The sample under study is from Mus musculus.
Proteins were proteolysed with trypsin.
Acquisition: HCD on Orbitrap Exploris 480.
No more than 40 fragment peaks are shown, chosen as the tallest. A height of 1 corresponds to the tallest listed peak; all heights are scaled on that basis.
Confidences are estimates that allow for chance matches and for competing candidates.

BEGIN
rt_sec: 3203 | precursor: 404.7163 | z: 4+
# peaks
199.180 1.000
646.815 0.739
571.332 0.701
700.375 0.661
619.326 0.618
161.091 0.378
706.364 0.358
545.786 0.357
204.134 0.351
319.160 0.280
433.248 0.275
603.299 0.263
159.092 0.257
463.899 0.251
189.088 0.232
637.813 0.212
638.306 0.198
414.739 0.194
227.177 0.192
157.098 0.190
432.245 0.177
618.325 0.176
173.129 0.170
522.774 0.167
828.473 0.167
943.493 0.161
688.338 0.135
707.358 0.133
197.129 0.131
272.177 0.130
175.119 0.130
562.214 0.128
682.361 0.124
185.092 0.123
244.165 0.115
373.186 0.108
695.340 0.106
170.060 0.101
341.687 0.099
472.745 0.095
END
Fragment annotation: a2 199.180 | y11^2 646.815 | y5 571.332 | y6 700.375 | y9^2 545.786 | y10^2 603.299 | y12^3 463.899 | y11-18^2 637.813 | y11-17^2 638.306 | y7^2 414.739 | b2 227.177 | PS-28 internal 157.098 | y7 828.473 | y8 943.493 | PSDFD internal 562.214 | y6-18 682.361 | PS internal 185.092 | y2 244.165 | y12^2 695.340 | y6-18^2 341.687
Match: LLPSDFDKEGNRPK 0.99
Chemical formula: C71H114N20O23 | Precursor mass error: -0.3 ppm | Backbone bonds with an ion: 9 of 13 | Species: Mus musculus | Precursor neutral mass: 1614.836 Da | Stretches of unproven order: G10-R12, P13-K14